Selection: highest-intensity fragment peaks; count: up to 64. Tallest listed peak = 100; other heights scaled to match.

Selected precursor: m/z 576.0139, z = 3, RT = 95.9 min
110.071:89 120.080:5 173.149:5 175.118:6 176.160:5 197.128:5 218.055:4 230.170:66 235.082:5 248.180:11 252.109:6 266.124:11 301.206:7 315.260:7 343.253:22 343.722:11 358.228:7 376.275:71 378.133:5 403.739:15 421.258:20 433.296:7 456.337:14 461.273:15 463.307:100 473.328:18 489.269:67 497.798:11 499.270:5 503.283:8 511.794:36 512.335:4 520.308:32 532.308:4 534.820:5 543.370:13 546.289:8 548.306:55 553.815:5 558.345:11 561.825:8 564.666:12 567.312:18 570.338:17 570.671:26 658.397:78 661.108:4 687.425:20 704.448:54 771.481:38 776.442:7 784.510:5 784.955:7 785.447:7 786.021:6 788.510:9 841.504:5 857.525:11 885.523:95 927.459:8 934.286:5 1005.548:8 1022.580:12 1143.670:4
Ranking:
  [TMT6plex]-LLSDLNHQISK[TMT6plex] (high)
Modified residues: a TMT 6/10/11-plex tag on the N-terminus and a TMT 6/10/11-plex tag on K11 | Chemical formula: C71[13C]8H134N18[15N]2O22 | Theoretical neutral mass: 1725.0191 Da | Precursor mass error: +0.5 ppm | Backbone bonds with an ion: 9 of 10 | Precursor neutral mass: 1725.020 Da
Ion assignments:
mz,ion
376.275,y(1)
463.307,y(2)
704.448,y(4)
841.504,y(5)
421.258,y(5)(2+)
534.820,y(7)(2+)
343.253,b(1)
456.337,b(2)
543.370,b(3)
658.397,b(4)
771.481,b(5)
885.523,b(6)
1022.580,b(7)
511.794,b(7)(2+)
687.425,y(4)-17
343.722,y(4)-18(2+)
1005.548,b(7)-17
503.283,b(7)-17(2+)
567.312,b(8)-17(2+)
315.260,a(1)
857.525,a(6)
570.338,precursor-17(3+)
252.109,internal NH
266.124,internal HQ
110.071,immonium H
230.170,whole tag
570.671,precursor-17(3+)+i

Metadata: The sample was taken from Felis catus. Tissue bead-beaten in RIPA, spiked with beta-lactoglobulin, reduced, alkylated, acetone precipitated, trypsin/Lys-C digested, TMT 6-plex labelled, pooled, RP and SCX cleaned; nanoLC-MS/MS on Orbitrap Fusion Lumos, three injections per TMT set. Conditions of this sample: material: kidney cortex. The digest was prepared with trypsin. Instrument used: Orbitrap Fusion Lumos.